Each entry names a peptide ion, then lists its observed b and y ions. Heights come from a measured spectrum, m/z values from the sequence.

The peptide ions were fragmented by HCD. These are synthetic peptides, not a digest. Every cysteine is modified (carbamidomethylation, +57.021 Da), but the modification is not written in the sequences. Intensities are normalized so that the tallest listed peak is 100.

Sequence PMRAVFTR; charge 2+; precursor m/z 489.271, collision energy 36
peak_mz: 175.119 int: 100 ann: y1, peak_mz: 229.101 int: 14 ann: b2, peak_mz: 276.167 int: 25 ann: y2, peak_mz: 375.224 int: 5 ann: y6^2, peak_mz: 385.202 int: 5 ann: b3, peak_mz: 423.235 int: 5 ann: y3,
peak_mz: 440.745 int: 5 ann: y7^2, peak_mz: 456.239 int: 5 ann: b4, peak_mz: 522.303 int: 7 ann: y4, peak_mz: 555.307 int: 18 ann: b5, peak_mz: 593.341 int: 40 ann: y5, peak_mz: 702.376 int: 16 ann: b6

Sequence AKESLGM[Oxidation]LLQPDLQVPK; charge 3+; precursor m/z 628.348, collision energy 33
peak_mz: 147.113 int: 17 ann: y1, peak_mz: 200.139 int: 12 ann: b2, peak_mz: 244.166 int: 44 ann: y2, peak_mz: 329.182 int: 5 ann: b3, peak_mz: 343.234 int: 9 ann: y3, peak_mz: 367.181 int: 9 ann: b7^2,
peak_mz: 398.732 int: 27 ann: y7^2, peak_mz: 423.723 int: 5 ann: b8^2, peak_mz: 471.293 int: 4 ann: y4, peak_mz: 529.298 int: 6 ann: b5, peak_mz: 584.377 int: 13 ann: y5, peak_mz: 586.320 int: 7 ann: b6,
peak_mz: 699.404 int: 14 ann: y6, peak_mz: 706.876 int: 3 ann: b13^2, peak_mz: 733.355 int: 27 ann: b7, peak_mz: 796.456 int: 100 ann: y7, peak_mz: 846.439 int: 36 ann: b8, peak_mz: 906.500 int: 10 ann: y16^2,
peak_mz: 924.515 int: 12 ann: y8, peak_mz: 959.523 int: 17 ann: b9, peak_mz: 1037.599 int: 4 ann: y9, peak_mz: 1087.582 int: 7 ann: b10

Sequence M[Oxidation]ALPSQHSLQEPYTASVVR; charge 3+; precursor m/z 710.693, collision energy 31
peak_mz: 175.119 int: 11 ann: y1, peak_mz: 219.080 int: 72 ann: b2, peak_mz: 274.187 int: 3 ann: y2, peak_mz: 332.164 int: 89 ann: b3, peak_mz: 373.256 int: 2 ann: y3, peak_mz: 434.703 int: 3 ann: b8^2,
peak_mz: 446.748 int: 21 ann: y8^2, peak_mz: 460.288 int: 13 ann: y4, peak_mz: 491.245 int: 1 ann: b9^2, peak_mz: 531.325 int: 14 ann: y5, peak_mz: 555.274 int: 3 ann: b10^2, peak_mz: 619.795 int: 1 ann: b11^2,
peak_mz: 632.373 int: 30 ann: y6, peak_mz: 644.307 int: 1 ann: b6, peak_mz: 743.886 int: 12 ann: y13^2, peak_mz: 781.366 int: 2 ann: b7, peak_mz: 795.436 int: 18 ann: y7, peak_mz: 807.915 int: 3 ann: y14^2,
peak_mz: 851.431 int: 6 ann: y15^2, peak_mz: 868.398 int: 1 ann: b8, peak_mz: 892.489 int: 100 ann: y8, peak_mz: 899.958 int: 91 ann: y16^2, peak_mz: 956.500 int: 12 ann: y17^2, peak_mz: 981.482 int: 5 ann: b9,
peak_mz: 992.018 int: 2 ann: y18^2, peak_mz: 1021.531 int: 26 ann: y9, peak_mz: 1109.541 int: 3 ann: b10, peak_mz: 1149.590 int: 18 ann: y10, peak_mz: 1238.583 int: 5 ann: b11, peak_mz: 1262.674 int: 9 ann: y11,
peak_mz: 1349.706 int: 13 ann: y12, peak_mz: 1486.765 int: 3 ann: y13

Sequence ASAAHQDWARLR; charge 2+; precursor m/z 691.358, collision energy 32
peak_mz: 159.076 int: 5 ann: b2, peak_mz: 175.119 int: 46 ann: y1, peak_mz: 230.114 int: 17 ann: b3, peak_mz: 288.203 int: 11 ann: y2, peak_mz: 301.151 int: 9 ann: b4, peak_mz: 438.210 int: 30 ann: b5,
peak_mz: 444.304 int: 4 ann: y3, peak_mz: 472.757 int: 4 ann: y7^2, peak_mz: 515.341 int: 5 ann: y4, peak_mz: 541.286 int: 33 ann: y8^2, peak_mz: 547.760 int: 6 ann: b10^2, peak_mz: 566.268 int: 17 ann: b6,
peak_mz: 576.805 int: 22 ann: y9^2, peak_mz: 604.302 int: 9 ann: b11^2, peak_mz: 612.323 int: 17 ann: y10^2, peak_mz: 655.839 int: 11 ann: y11^2, peak_mz: 681.295 int: 81 ann: b7, peak_mz: 701.421 int: 100 ann: y5,
peak_mz: 816.448 int: 16 ann: y6, peak_mz: 867.374 int: 5 ann: b8, peak_mz: 938.411 int: 4 ann: b9, peak_mz: 944.506 int: 12 ann: y7, peak_mz: 1081.565 int: 6 ann: y8, peak_mz: 1094.513 int: 15 ann: b10,
peak_mz: 1152.602 int: 1 ann: y9, peak_mz: 1207.597 int: 13 ann: b11